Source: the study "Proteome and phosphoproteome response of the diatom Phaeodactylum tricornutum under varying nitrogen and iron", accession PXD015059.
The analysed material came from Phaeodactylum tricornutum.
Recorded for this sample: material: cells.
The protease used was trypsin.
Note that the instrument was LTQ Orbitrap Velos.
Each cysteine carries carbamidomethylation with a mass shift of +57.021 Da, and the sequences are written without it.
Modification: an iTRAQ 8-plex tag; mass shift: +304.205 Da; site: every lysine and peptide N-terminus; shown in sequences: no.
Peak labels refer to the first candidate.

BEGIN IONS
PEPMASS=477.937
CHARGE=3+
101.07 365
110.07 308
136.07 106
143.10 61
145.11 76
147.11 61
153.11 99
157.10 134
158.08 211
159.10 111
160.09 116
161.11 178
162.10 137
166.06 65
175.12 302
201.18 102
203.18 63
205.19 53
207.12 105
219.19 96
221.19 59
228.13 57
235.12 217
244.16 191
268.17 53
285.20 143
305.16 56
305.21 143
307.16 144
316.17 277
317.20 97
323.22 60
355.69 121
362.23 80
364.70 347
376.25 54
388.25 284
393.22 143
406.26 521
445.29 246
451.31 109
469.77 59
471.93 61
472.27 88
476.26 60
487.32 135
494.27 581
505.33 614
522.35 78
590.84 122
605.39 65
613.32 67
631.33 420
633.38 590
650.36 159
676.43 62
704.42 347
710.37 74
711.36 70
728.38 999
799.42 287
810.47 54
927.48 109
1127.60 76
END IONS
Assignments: 101.07 [immonium Q], 110.07 [immonium H], 175.12 [y_1], 207.12 [int(PH-CO)], 228.13 [int(VQ)], 235.12 [int(PH)], 305.16 [y_2-NH3], 307.16 [y_5-H2O²⁺], 316.17 [y_5²⁺], 355.69 [y_6-H2O²⁺], 364.70 [y_6²⁺], 393.22 [y_3], 406.26 [b_1], 469.77 [b_6²⁺], 471.93 [p-H2O³⁺], 472.27 [p-NH3³⁺], 476.26 [y_4-H2O], 487.32 [b_2-H2O], 494.27 [y_4], 505.33 [b_2], 605.39 [a_3], 613.32 [y_5-H2O], 631.33 [y_5], 633.38 [b_3], 676.43 [a_4], 704.42 [b_4], 710.37 [y_6-H2O], 711.36 [y_6-NH3], 728.38 [y_6], 799.42 [y_7], 927.48 [y_8]
Sequence: TVQAPHTAFR
Estimated confidence: confident
Theoretical neutral mass: 1430.7937 Da | Share of listed intensity explained: 68% | Backbone bonds with an ion: 8 of 9 | Measured neutral mass: 1430.789 Da | Order taken from the database: A8-F9